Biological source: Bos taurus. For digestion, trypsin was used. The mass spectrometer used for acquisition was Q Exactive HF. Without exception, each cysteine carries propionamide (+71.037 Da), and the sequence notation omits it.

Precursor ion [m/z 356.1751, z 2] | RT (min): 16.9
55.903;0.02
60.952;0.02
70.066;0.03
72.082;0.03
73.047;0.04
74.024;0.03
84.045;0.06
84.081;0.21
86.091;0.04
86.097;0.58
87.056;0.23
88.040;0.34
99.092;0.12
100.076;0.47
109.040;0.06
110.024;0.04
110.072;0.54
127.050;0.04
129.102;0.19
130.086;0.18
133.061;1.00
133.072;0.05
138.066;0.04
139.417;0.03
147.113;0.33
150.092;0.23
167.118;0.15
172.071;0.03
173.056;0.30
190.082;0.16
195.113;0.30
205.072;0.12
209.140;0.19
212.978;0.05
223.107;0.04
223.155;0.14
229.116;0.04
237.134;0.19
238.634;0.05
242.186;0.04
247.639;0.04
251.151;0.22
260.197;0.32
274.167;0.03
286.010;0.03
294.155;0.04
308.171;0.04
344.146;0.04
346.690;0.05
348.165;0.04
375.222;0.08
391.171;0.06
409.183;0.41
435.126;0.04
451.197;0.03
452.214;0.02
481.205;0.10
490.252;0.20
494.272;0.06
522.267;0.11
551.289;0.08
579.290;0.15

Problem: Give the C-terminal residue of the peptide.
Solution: N (asparagine).

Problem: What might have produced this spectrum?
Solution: HVGDLGN
Confidence in the match: fairly confident

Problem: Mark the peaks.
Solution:
72.082  imm(V)
86.097  imm(L/I)
87.056  imm(N)
88.040  imm(D)
110.072  imm(H)
133.061  y1
172.071  y2-H2O
173.056  y2-NH3
190.082  y2
209.140  a2
229.116  internal-DL
237.134  b2
294.155  b3
391.171  b4-H2O
409.183  b4
494.272  a5
522.267  b5
551.289  a6
579.290  b6

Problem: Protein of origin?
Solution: Superoxide dismutase [Cu-Zn] (SOD1, P00442), residues 79 to 85; it is shared, with other genes numbering 3.